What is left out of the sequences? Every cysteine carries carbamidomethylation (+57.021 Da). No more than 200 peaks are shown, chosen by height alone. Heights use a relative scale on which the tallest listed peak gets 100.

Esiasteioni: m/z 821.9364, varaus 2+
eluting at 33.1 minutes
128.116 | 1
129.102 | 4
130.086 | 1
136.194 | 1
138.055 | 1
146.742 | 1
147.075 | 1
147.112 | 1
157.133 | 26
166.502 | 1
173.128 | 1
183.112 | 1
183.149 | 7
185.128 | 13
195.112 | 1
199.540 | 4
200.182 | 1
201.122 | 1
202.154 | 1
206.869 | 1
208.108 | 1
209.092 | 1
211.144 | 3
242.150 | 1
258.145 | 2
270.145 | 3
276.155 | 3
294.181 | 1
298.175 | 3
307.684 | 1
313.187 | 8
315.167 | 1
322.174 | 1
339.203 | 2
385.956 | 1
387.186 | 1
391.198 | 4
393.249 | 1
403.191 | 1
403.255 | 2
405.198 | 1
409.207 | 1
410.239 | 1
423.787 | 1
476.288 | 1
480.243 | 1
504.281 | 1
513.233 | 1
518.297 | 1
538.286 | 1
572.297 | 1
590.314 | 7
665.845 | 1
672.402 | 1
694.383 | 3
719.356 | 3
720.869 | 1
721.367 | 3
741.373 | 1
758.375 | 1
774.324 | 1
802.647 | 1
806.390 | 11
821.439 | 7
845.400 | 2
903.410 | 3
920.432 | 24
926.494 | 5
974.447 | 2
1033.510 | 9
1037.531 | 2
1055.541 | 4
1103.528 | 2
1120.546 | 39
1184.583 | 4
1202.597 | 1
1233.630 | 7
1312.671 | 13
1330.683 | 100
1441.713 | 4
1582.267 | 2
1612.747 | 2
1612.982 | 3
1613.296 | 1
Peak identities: 129.102 is y1-H2O; 130.086 is y1-NH3; 147.112 is y1; 157.133 is a2; 173.128 is internal IS-CO; 183.112 is internal IS-H2O; 183.149 is internal PI-CO; 185.128 is b2; 201.122 is internal IS; 211.144 is internal PI; 242.150 is internal IQ; 258.145 is y2-H2O; 276.155 is y2; 298.175 is internal PIS; 313.187 is b3; 315.167 is internal SIN; 339.203 is internal IQP; 387.186 is y3-H2O; 405.198 is y3; 410.239 is b4; 572.297 is y5-H2O; 590.314 is y5; 665.845 is y12++; 719.356 is y6; 720.869 is y13-H2O++; 721.367 is y13-NH3++; 806.390 is y7; 903.410 is y8-NH3; 920.432 is y8; 1033.510 is y9; 1103.528 is y10-NH3; 1120.546 is y10; 1233.630 is y11; 1312.671 is y12-H2O; 1330.683 is y12; 1441.713 is y13-NH3
Interpretation: AIQPISINSEGKEEK
Probability correct: 0.99
Calculated mass: 1641.8574 Da
Precursor error: +0.5 ppm
Cleavages seen: 12 of 14
Protein match: Tr-type G domain-containing protein (A0A5K4F8X9)
Measured neutral mass: 1641.858 Da

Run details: Species: Schistosoma mansoni. The sample: material: esophageal fragment of adult worm; time: adult, 45 days after mouse infection. The protease used was trypsin. Mass spectrometer: Q Exactive HF.